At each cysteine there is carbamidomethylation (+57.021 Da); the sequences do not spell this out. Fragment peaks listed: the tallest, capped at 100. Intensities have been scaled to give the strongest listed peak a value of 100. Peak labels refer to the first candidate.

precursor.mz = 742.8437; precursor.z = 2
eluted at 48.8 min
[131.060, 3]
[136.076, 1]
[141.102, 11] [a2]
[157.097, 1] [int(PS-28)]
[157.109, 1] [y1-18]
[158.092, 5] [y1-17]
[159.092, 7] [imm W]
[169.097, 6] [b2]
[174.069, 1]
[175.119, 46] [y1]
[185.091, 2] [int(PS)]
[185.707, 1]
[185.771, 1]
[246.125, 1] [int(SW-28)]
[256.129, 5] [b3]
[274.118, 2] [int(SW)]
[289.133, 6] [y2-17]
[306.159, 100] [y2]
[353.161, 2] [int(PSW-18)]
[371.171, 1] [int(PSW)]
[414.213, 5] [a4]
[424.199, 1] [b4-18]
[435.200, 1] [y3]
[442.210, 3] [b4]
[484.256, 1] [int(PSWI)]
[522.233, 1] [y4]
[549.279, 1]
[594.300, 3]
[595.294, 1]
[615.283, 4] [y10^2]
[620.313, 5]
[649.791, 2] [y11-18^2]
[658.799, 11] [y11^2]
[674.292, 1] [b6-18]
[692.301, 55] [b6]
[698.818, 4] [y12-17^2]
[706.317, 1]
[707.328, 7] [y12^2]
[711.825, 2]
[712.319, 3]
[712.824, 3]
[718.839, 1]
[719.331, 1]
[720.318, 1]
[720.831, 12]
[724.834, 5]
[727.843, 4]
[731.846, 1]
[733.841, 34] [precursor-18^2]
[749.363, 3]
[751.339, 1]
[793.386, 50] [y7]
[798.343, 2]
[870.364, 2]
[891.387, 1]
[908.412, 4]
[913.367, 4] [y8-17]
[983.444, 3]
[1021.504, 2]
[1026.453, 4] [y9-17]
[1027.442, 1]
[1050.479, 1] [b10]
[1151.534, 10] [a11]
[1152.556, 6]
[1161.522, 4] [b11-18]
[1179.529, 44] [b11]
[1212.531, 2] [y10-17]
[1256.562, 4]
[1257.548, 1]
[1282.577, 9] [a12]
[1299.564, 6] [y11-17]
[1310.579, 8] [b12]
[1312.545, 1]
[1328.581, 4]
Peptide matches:
1) APSWIDTGLSEMR + a sodium ion in place of a proton (+21.982 Da) (site open) | 90%
Taxon: Bos taurus

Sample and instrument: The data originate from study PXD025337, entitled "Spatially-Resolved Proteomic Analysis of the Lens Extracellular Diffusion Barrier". Sample source (organism): Bos taurus. Conditions of this sample: material: lens cortex (laser capture microdissected). Protein cleavage by trypsin. Acquisition details: instrument Q Exactive Plus, fragmentation HCD.